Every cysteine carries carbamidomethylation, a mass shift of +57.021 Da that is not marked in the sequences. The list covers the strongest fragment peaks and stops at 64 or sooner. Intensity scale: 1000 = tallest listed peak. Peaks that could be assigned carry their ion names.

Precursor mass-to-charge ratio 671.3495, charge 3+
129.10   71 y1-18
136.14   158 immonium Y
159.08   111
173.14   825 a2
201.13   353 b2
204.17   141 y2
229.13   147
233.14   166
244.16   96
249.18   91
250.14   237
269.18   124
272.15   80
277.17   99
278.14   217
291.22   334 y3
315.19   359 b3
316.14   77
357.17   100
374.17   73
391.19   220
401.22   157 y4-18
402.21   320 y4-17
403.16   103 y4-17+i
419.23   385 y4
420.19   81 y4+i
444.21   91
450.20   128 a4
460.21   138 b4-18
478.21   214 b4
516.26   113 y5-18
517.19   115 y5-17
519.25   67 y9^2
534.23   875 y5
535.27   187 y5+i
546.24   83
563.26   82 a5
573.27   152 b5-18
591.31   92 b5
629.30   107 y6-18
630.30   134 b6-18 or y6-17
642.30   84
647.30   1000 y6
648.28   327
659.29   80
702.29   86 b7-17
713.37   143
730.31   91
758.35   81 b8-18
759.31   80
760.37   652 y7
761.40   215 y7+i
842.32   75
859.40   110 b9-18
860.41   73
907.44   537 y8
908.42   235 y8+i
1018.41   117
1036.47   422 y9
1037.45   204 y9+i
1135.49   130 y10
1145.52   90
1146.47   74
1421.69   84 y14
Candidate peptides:
1. SINYLGAGTVEFLLDQSGK, probability 99%
PTMs: none; Elemental formula: C90H142N22O30; Calculated mass: 2011.0262 Da; Error: +0.2 ppm; Share of listed intensity explained: 74%; Cleavages seen: 13 of 18; Source protein: Biotin carboxylase (Tery_3707, Q10YA8); Neutral mass: 2011.027 Da; Order not shown by the fragments: S1-I2, G6-T9, G18-K19

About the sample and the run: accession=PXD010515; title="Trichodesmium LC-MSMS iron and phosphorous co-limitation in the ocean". The analysed material came from Trichodesmium erythraeum IMS101. Sample details: strain: IMS101. Digestion protease: trypsin. The mass spectrometer used for acquisition was Orbitrap Fusion. Low-resolution MS/MS; allow 0.5 m/z on fragment masses.